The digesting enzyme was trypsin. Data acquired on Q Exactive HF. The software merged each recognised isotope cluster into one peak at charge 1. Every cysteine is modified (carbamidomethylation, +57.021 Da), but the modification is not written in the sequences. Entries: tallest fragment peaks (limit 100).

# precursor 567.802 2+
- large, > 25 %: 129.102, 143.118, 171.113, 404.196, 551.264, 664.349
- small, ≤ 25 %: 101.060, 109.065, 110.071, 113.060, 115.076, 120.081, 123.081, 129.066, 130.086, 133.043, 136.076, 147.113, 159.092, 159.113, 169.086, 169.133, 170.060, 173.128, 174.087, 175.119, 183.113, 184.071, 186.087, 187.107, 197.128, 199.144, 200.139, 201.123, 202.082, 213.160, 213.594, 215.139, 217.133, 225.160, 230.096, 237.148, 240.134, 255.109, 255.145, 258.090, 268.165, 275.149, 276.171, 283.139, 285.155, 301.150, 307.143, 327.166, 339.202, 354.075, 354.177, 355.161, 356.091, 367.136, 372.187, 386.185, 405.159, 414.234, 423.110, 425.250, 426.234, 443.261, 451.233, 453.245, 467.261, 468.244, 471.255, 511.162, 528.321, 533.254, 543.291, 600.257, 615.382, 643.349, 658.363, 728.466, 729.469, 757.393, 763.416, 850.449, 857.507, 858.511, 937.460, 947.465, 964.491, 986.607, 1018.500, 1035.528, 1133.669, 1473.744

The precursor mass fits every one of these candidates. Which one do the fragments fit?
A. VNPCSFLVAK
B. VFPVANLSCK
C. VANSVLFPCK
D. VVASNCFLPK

It is C, VANSVLFPCK. b and y ions that find a matching peak: 2 for A, 4 for B, 13 for C and 5 for D.

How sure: 99%
Peak assignments: 120.081 (F immonium), 129.102 (y1-H2O), 130.086 (y1-NH3), 133.043 (C(cam) immonium), 143.118 (a2), 147.113 (y1), 159.113 (int SV-CO), 171.113 (b2), 174.087 (int NS-CO), 184.071 (int NS-H2O), 186.087 (int AN), 187.107 (int SV), 202.082 (int NS), 213.160 (int VL), 230.096 (int PC-CO), 258.090 (int PC), 283.139 (int NSV-H2O), 285.155 (b3), 301.150 (int NSV), 307.143 (y2), 354.177 (b4-H2O), 355.161 (b4-NH3), 372.187 (b4), 386.185 (y3-H2O), 404.196 (y3), 405.159 (int FPC), 414.234 (int NSVL), 443.261 (a5), 453.245 (b5-H2O), 471.255 (b5), 533.254 (y4-H2O), 551.264 (y4), 664.349 (y5), 763.416 (y6), 850.449 (y7), 947.465 (y8-NH3), 964.491 (y8), 1018.500 (y9-NH3), 1035.528 (y9)